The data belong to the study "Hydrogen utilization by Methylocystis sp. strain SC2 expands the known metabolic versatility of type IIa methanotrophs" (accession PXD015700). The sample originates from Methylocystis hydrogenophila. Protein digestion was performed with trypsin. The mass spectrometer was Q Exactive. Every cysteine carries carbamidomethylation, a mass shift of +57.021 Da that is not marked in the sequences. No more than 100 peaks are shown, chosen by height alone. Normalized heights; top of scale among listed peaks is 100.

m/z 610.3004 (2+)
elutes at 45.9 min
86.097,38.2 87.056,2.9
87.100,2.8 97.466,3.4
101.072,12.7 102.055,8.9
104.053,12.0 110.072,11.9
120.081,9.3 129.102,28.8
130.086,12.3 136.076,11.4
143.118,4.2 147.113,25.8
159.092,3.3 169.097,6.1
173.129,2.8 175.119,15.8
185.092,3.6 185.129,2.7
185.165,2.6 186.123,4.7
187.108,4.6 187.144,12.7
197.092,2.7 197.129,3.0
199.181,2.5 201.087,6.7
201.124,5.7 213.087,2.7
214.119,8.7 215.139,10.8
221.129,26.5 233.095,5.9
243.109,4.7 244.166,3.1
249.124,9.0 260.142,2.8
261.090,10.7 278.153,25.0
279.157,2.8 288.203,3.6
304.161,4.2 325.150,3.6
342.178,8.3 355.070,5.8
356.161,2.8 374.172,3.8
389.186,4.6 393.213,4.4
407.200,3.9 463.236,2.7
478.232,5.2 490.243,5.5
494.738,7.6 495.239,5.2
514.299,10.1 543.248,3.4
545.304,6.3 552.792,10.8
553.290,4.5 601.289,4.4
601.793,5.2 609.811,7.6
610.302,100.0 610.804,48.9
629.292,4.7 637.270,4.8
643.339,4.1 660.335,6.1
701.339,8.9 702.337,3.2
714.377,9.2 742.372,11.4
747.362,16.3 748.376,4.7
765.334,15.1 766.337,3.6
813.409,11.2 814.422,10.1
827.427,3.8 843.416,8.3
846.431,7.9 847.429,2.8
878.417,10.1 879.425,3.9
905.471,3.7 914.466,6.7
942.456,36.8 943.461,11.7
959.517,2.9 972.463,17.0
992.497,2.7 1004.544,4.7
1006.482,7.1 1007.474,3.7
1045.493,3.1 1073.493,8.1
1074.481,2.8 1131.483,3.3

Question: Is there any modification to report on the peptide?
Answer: Yes, oxidation on M6.

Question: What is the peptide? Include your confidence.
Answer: VNQLQM(ox)WER
Est. probability: 90%

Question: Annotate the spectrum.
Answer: 610.302 p^2, 610.804 p^2 13C, 86.097 immonium L/I, 175.119 y1, 765.334 y5, 101.072 immonium Q, 104.053 immonium M, 814.422 y6-64, 878.417 y6, 701.339 y5-64, 102.055 immonium E, 214.119 b2, 342.178 b3, 494.738 y7-18^2, 1006.482 y7, 490.243 y3, 601.793 p-17^2, 495.239 y7-18^2 13C, 637.270 y4, 186.123 a2, 389.186 int. LQM(ox), 601.289 p-18^2, 304.161 y2, 879.425 y6 13C, 374.172 y5-18^2, 325.150 b3-17, 766.337 y5 13C, 159.092 immonium W, 702.337 y5-64 13C, 1045.493 b8, 87.056 immonium N, 87.100 immonium L/I 13C, 197.092 b2-17

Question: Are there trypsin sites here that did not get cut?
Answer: There are none.

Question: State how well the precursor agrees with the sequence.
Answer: +3.9 ppm, based on a calculated m/z of 610.2980.

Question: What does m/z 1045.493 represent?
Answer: m/z 1045.493 represents b8, namely the first 8 residues (VNQLQMWE), charge 1+.